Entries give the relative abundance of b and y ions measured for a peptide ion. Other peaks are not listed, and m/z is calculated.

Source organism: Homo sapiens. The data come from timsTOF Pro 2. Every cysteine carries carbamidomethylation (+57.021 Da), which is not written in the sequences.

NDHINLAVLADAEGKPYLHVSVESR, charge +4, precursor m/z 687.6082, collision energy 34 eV
577.294	824 "y(5)"
707.347	543 "b(6)"
778.384	892 "b(7)"
877.453	611 "b(8)"
879.444	989 "y(16)(2+)"
935.987	999 "y(17)(2+)"
990.537	689 "b(9)"
1186.621	340 "y(10)"
1433.702	204 "b(14)"

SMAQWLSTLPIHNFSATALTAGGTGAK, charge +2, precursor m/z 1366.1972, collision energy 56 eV
418.175	226 "b(4)"
433.241	826 "y(5)"
717.339	380 "b(6)"
846.468	113 "y(10)"
1018.503	410 "b(9)"
1018.553	54 "y(12)"
1115.555	54 "b(10)"
1365.698	54 "b(12)"
1366.696	999 "y(15)"

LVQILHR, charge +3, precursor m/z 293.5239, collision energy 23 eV
312.178	840 "y(2)"
341.218	536 "b(3)"
383.240	476 "y(6)(2+)"
425.262	913 "y(3)"
538.346	999 "y(4)"
666.405	774 "y(5)"

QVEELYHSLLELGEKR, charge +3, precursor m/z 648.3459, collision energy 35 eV
301.685	574 "y(5)(2+)"
303.214	237 "y(2)"
357.177	237 "b(3)"
486.219	381 "b(4)"
489.278	289 "y(4)"
522.806	324 "y(9)(2+)"
591.336	561 "y(10)(2+)"
599.304	561 "b(5)"
602.362	298 "y(5)"
671.338	228 "b(11)(2+)"
672.867	999 "y(11)(2+)"
729.409	430 "y(12)(2+)"
731.405	215 "y(6)"
762.367	180 "b(6)"
793.930	285 "y(13)(2+)"
844.489	329 "y(7)"
858.452	543 "y(14)(2+)"
899.426	193 "b(7)"
907.986	530 "y(15)(2+)"
957.573	245 "y(8)"
1044.605	635 "y(9)"
1181.664	346 "y(10)"

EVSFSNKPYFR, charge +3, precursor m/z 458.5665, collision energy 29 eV
322.187	649 "y(2)"
355.703	539 "y(5)(2+)"
445.224	356 "b(8)(2+)"
456.240	402 "y(7)(2+)"
485.251	999 "y(3)"
529.775	884 "y(8)(2+)"
550.251	500 "b(5)"
573.291	637 "y(9)(2+)"
582.303	706 "y(4)"
600.290	235 "b(10)(2+)"
710.398	517 "y(5)"
792.389	52 "b(7)"
824.441	763 "y(6)"
911.473	408 "y(7)"

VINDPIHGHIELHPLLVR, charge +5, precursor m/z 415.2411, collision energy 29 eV
387.271	195 "y(3)"
423.727	39 "b(8)(2+)"
442.230	118 "b(4)"
500.355	136 "y(4)"
545.343	180 "y(9)(2+)"
597.408	999 "y(5)"
613.872	334 "y(10)(2+)"
642.383	251 "y(11)(2+)"
652.366	18 "b(6)"
710.912	195 "y(12)(2+)"
734.467	144 "y(6)"
815.981	217 "y(14)(2+)"
847.551	199 "y(7)"
976.594	316 "y(8)"
1089.678	128 "y(9)"
1226.737	138 "y(10)"
1283.758	128 "y(11)"

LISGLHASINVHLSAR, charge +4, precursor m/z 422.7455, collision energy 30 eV
292.169	792 "y(5)(2+)"
333.188	866 "y(3)"
446.272	614 "y(4)"
498.783	681 "y(9)(2+)"
583.331	999 "y(5)"
779.441	392 "b(8)"
796.442	474 "y(7)"
909.526	266 "y(8)"
996.559	525 "y(9)"
1067.596	155 "y(10)"

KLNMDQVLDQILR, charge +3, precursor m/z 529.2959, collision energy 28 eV
401.287	571 "y(3)"
487.270	688 "b(4)"
529.346	642 "y(4)"
602.297	221 "b(5)"
644.373	525 "y(5)"
730.355	765 "b(6)"
757.457	999 "y(6)"
829.424	798 "b(7)"
856.525	480 "y(7)"

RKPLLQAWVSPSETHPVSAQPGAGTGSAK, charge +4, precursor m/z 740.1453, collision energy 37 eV
362.203	526 "y(4)"
368.745	419 "b(6)(2+)"
373.196	429 "y(9)(2+)"
404.264	502 "b(7)(2+)"
463.251	302 "y(5)"
495.340	370 "b(4)"
497.303	604 "b(8)(2+)"
520.273	161 "y(6)"
546.837	541 "b(9)(2+)"
590.353	366 "b(10)(2+)"
591.310	224 "y(7)"
608.424	327 "b(5)"
614.320	404 "y(14)(2+)"
648.331	278 "y(8)"
682.396	244 "b(12)(2+)"
736.483	380 "b(6)"
745.384	307 "y(9)"
797.895	366 "y(17)(2+)"
807.520	312 "b(7)"
873.442	258 "y(10)"
889.937	877 "y(19)(2+)"
933.453	551 "y(20)(2+)"
944.480	283 "y(11)"
982.987	999 "y(21)(2+)"
993.599	385 "b(8)"
1031.512	361 "y(12)"
1076.027	322 "y(22)(2+)"
1092.668	117 "b(9)"
1107.095	214 "b(20)(2+)"
1111.545	346 "y(23)(2+)"
1130.580	424 "y(13)"
1175.575	288 "y(24)(2+)"
1227.633	278 "y(14)"

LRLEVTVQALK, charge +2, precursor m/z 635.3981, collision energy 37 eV
260.197	999 "y(2)"
270.192	688 "b(2)"
331.234	495 "y(3)"
459.293	395 "y(4)"
512.319	92 "b(4)"
558.361	554 "y(5)"
611.388	772 "b(5)"
659.409	621 "y(6)"
712.435	856 "b(6)"
811.504	571 "b(7)"
887.520	680 "y(8)"
939.562	621 "b(8)"
1000.604	881 "y(9)"
1010.599	504 "b(9)"
1123.683	554 "b(10)"

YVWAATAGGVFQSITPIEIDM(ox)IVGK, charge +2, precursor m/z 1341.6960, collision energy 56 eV
303.203	713 "y(3)"
449.218	612 "b(3)"
520.255	488 "b(4)"
563.322	434 "y(5)"
591.293	403 "b(5)"
678.349	410 "y(6)"
692.340	395 "b(6)"
763.377	287 "b(7)"
791.433	953 "y(7)"
820.399	139 "b(8)"
877.420	465 "b(9)"
920.476	341 "y(8)"
976.489	302 "b(10)"
1123.557	999 "b(11)"
1130.613	356 "y(10)"
1231.660	356 "y(11)"
1251.616	333 "b(12)"
1431.776	519 "y(13)"

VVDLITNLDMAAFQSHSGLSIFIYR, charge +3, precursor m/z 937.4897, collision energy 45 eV
314.171	829 "b(3)"
427.255	999 "b(4)"
451.266	609 "y(3)"
540.339	395 "b(5)"
598.335	148 "y(4)"
640.343	60 "y(11)(2+)"
711.419	494 "y(5)"
755.430	609 "b(7)"
798.451	467 "y(6)"
813.425	483 "y(14)(2+)"
848.944	774 "y(15)(2+)"
868.514	296 "b(8)"
878.440	516 "b(16)(2+)"
968.556	533 "y(8)"
971.978	577 "y(17)(2+)"
983.541	423 "b(9)"
1028.520	489 "y(18)(2+)"
1055.588	187 "y(9)"
1085.541	379 "y(19)(2+)"
1107.067	49 "b(21)(2+)"
1136.065	423 "y(20)(2+)"
1192.607	406 "y(21)(2+)"
1192.647	296 "y(10)"
1249.149	412 "y(22)(2+)"
1279.679	373 "y(11)"
1306.662	582 "y(23)(2+)"